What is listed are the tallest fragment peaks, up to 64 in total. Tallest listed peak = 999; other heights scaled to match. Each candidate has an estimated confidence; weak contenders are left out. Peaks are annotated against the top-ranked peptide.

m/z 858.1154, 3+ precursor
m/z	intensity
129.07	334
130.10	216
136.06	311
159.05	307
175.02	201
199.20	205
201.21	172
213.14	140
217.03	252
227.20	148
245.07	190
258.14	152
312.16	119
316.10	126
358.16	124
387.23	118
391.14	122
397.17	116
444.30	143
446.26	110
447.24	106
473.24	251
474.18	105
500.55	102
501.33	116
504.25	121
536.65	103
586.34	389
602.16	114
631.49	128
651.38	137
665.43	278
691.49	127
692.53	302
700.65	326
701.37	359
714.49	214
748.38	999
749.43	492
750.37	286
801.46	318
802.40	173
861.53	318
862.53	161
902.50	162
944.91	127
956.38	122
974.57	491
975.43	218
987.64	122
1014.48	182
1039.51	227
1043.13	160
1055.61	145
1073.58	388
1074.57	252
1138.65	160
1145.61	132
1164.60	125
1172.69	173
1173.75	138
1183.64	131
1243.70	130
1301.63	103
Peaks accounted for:
- y3, 391.14
- y4, 504.25
- y5, 651.38
- y6, 748.38
- y7, 861.53
- y8, 974.57
- y9, 1073.58
- y10, 1172.69
- y11, 1243.70
- b2, 217.03
- b4, 444.30
- b5, 501.33
- b9, 1014.48
- b11 2+, 665.43
- b12 2+, 700.65
- y1-H2O, 129.07
- y2-H2O, 258.14
- y9-H2O, 1055.61
- b3-H2O, 312.16
- a5, 473.24
- imm W, 159.05
- y6 isotope, 749.43
- y7 isotope, 862.53
- y8 isotope, 975.43
- y9 isotope, 1074.57
- y10 isotope, 1173.75
Assignment: TDLNGKQQEWEAVVLIPFIDEK
Confidence: 99%
Other possibilities: none
Elemental formula: C117H182N28O37; Theoretical neutral mass: 2571.3221 Da; Error: +0.9 ppm; Matched intensity: 51%; Bonds covered: 13 of 21; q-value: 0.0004; Order not fixed by the main ion series: T1-D2, L3-N4, K6-E9, W10-E11, D20-K22

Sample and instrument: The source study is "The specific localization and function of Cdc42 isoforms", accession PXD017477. The sample was prepared from Homo sapiens. Sample conditions: strain: HEK; material: cell lysate; extract: GFP-Trap immunoprecipitation, on-bead trypsin/LysC digest; time: 2 days after transfection. Digestion: trypsin. Note that the data were acquired on Orbitrap Fusion with HCD fragmentation. Fragment tolerance: 0.5 m/z.